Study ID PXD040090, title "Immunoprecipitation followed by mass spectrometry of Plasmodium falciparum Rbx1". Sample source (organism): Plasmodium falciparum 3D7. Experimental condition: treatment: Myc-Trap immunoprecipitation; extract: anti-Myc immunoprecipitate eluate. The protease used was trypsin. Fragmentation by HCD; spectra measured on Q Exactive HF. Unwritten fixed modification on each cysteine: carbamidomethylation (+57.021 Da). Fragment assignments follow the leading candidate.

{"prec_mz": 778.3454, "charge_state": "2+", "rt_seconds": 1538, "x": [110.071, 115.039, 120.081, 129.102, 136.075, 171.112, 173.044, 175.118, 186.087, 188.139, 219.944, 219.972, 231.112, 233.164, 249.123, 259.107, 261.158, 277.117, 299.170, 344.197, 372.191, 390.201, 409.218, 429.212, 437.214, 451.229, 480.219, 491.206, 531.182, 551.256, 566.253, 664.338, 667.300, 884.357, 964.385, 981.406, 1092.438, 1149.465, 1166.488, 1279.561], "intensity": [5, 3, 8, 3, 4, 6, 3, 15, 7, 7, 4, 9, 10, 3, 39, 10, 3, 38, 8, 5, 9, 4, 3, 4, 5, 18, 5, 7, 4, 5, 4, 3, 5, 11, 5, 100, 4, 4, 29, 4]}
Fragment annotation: 120.081: Imm-F | 171.112: int(IG) | 175.118: y1 | 186.087: int(GQ) | 233.164: int(FI-28) | 249.123: a2 | 259.107: b2-18 | 261.158: int(FI) | 277.117: b2 | 299.170: int(IGQ) | 372.191: b3-18 | 390.201: b3 | 429.212: b4-18 | 451.229: y3 | 491.206: y8^2+ | 531.182: int(PGCTD) | 566.253: y4 | 667.300: y5 | 884.357: y7 | 964.385: y8-17 | 981.406: y8 | 1092.438: y9-17 | 1149.465: y10-17 | 1166.488: y10 | 1279.561: y11
Candidates:
#1 EFIGQPGCTDFER: confident, 99%
Modified residues: only the fixed ones; Theoretical neutral mass: 1554.6773 Da; Matched intensity: 82%; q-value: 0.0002